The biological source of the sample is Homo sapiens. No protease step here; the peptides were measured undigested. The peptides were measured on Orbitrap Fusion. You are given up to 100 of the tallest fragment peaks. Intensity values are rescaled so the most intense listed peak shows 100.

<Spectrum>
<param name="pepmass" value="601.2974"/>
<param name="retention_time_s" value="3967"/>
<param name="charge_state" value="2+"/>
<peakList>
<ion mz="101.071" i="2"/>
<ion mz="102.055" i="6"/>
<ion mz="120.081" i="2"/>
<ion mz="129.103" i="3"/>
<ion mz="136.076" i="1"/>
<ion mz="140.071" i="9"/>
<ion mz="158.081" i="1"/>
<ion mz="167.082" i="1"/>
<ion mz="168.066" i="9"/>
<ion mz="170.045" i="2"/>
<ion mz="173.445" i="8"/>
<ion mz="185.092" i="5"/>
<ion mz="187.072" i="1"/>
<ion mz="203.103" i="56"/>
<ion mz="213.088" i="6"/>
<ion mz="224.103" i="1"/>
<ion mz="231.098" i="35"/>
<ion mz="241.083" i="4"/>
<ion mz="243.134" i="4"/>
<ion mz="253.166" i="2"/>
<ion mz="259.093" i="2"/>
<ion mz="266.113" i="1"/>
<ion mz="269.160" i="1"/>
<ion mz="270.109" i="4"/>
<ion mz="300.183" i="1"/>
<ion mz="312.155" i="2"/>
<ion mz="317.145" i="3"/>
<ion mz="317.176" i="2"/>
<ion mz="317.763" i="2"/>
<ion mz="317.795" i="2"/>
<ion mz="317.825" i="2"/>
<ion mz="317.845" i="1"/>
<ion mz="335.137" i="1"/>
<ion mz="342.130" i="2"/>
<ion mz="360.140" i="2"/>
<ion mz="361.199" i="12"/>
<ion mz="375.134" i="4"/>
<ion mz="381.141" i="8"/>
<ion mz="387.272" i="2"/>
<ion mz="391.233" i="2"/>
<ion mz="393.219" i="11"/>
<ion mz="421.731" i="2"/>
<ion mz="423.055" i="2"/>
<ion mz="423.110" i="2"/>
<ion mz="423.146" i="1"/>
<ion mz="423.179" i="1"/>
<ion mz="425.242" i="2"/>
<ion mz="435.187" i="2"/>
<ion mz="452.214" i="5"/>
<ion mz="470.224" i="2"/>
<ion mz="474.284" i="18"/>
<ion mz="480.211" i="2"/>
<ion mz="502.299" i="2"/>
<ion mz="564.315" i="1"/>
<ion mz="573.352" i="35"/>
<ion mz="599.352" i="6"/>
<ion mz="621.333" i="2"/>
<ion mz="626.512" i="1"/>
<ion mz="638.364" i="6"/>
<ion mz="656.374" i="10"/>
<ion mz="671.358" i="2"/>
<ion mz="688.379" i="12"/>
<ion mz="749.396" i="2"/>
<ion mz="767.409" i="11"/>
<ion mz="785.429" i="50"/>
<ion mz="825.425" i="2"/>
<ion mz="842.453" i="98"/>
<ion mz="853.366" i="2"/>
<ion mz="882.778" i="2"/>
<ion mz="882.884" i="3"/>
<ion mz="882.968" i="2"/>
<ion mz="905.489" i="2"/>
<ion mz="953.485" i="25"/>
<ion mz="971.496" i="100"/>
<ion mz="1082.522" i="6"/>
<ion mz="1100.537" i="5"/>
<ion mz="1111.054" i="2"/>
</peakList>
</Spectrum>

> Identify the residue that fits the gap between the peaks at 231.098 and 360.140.
The spacing comes out at 129.042. That corresponds to glutamate (E), residue mass 129.043.

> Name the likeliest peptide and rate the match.
TEEGPDVLRW
Certainty: confident, 99%

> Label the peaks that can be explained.
102.055 E immonium, 187.072 EG internal, 203.103 a2, 213.088 b2-H2O, 231.098 b2, 241.083 EE-H2O internal, 259.093 EE internal, 270.109 GPD internal, 312.155 PDV internal, 342.130 b3-H2O, 360.140 b3, 361.199 y2, 393.219 y6++, 421.731 y7++, 425.242 PDVL internal, 474.284 y3, 573.352 y4, 671.358 y5-NH3, 688.379 y5, 785.429 y6, 825.425 y7-NH3, 842.453 y7, 953.485 y8-H2O, 971.496 y8, 1082.522 y9-H2O, 1100.537 y9